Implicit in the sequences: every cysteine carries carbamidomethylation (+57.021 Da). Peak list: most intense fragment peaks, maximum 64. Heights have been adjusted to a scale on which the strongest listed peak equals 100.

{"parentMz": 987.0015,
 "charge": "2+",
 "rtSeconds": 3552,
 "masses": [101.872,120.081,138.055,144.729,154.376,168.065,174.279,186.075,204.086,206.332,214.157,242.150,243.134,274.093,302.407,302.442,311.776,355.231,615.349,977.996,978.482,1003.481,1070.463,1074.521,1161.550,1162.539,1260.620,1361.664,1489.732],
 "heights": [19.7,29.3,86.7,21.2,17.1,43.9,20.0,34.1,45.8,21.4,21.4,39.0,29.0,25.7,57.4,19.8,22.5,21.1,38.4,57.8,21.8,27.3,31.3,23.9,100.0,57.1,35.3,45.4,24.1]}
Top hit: QLLEQTVSASDADQQALR (0.99)
Molecular formula: C81H137N25O32
Calculated mass: 1971.9861 Da
Precursor error: +1.2 ppm
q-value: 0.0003
From protein: Inter-alpha-trypsin inhibitor heavy chain H4 (ITIH4, Q14624)
Cleavage: one end was not made by the enzyme
Fragment assignments:
- 214.157: a2
- 242.150: b2
- 243.134: int LE
- 355.231: b3
- 615.349: y5
- 977.996: parent-H2O++
- 978.482: parent-NH3++
- 1003.481: y9
- 1074.521: y10
- 1161.550: y11
- 1260.620: y12
- 1361.664: y13
- 1489.732: y14

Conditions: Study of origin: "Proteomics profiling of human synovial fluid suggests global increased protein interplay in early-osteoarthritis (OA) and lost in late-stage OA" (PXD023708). The sample is from Homo sapiens. Recorded for this sample: material: synovial fluid; clinical group: knee osteoarthritis. Protein cleavage by trypsin. The peptide ions were fragmented by HCD; the mass spectrometer was Q Exactive HF-X.